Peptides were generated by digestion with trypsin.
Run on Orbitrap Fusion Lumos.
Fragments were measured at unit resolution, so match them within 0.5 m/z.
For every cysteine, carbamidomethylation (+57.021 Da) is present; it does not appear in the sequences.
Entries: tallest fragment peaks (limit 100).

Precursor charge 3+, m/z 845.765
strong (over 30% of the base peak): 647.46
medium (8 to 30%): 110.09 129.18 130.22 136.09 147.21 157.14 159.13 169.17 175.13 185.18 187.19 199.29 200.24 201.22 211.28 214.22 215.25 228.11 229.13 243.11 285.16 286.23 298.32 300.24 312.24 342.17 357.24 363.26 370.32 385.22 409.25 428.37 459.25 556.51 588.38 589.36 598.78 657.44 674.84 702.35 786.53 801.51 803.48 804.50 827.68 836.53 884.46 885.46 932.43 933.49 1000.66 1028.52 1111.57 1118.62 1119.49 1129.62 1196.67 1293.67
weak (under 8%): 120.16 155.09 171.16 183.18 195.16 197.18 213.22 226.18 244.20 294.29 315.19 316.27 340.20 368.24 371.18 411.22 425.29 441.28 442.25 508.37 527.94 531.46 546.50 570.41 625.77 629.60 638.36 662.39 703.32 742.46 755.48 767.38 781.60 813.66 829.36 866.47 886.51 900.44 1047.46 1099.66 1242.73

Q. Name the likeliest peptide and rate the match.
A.
1. NIETFHSAQTLPPVDVETQPGVR, 99%

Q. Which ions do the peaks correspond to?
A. 175.13 [y1 +R], 428.37 [y4 +PGV], 657.44 [y6 +TQ], 786.53 [y7 +E], 885.46 [y8 +V], 1000.66 [y9 +D], 1099.66 [y10 +V], 1196.67 [y11 +P], 598.78 [y11 2+], 1293.67 [y12 +P], 647.46 [y12 2+], 228.11 [b2 +NI], 357.24 [b3 +E], 742.46 [b6 +TFH], 829.36 [b7 +S], 900.44 [b8 +A], 1028.52 [b9 +Q], 1129.62 [b10 +T], 1242.73 [b11 +L], 157.14 [y1-H2O], 411.22 [y4-NH3], 340.20 [b3-NH3], 441.28 [b4-NH3], 1111.57 [b10-H2O], 866.47 [b16-H2O 2+], 200.24 [a2], 110.09 [H immonium], 120.16 [F immonium], 886.51 [y8 13C]

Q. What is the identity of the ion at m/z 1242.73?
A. m/z 1242.73 is labelled b11, which refers to the first 11 residues (NIETFHSAQTL), charge 1+.

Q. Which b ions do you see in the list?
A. b2, b3, b6, b7, b8, b9, b10 and b11.

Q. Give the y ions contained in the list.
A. y1, y4, y6, y7, y8, y9, y10, y11 and y12.